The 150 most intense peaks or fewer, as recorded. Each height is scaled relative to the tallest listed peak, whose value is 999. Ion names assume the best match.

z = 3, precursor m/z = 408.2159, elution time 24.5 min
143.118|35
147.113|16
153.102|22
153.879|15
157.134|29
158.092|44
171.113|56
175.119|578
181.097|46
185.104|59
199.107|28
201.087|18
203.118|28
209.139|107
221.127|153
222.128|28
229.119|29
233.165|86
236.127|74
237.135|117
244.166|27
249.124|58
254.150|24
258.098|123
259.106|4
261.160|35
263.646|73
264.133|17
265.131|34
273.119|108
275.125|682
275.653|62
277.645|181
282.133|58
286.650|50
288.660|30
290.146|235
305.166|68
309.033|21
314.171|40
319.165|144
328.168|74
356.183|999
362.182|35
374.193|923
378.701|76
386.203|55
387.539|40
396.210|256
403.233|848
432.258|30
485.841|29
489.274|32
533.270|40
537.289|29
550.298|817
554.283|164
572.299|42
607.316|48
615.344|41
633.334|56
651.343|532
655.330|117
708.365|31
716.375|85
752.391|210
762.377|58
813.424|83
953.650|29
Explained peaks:
- 175.119: y1+
- 290.146: y2+
- 403.233: y3+
- 550.298: y4+
- 275.653: y4++
- 651.343: y5+
- 752.391: y6+
- 275.125: b2+
- 374.193: b3+
- 236.127: b4++
- 572.299: b5+
- 286.650: b5++
- 158.092: y1-NH3+
- 273.119: y2-NH3+
- 386.203: y3-NH3+
- 533.270: y4-NH3+
- 633.334: y5-H2O+
- 356.183: b3-H2O+
- 554.283: b5-H2O+
- 277.645: b5-H2O++
- 655.330: b6-H2O+
- 328.168: b6-H2O++
- 171.113: int(PT-CO)
- 181.097: int(PT-H2O)
- 199.107: int(PT)
- 209.139: int(HV-CO)
- 221.127: int(TF-CO)
- 229.119: int(LD)
- 233.165: int(FL-CO)
- 237.135: int(HV)
- 249.124: int(TF)
- 261.160: int(FL)
Suggested sequence: HHVPTTFLDR
How sure: 0.99
Formula: C55H83N17O15
Explained intensity: 81%
Bond coverage: 8 of 9
Measured neutral mass: 1221.626 Da
Order not shown by the fragments: none

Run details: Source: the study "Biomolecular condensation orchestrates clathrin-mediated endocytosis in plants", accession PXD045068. Taxonomy: Arabidopsis thaliana. Sample details: strain: PSB-D; material: cell suspension culture. The peptides come from proteins digested with trypsin. Instrument = Q Exactive.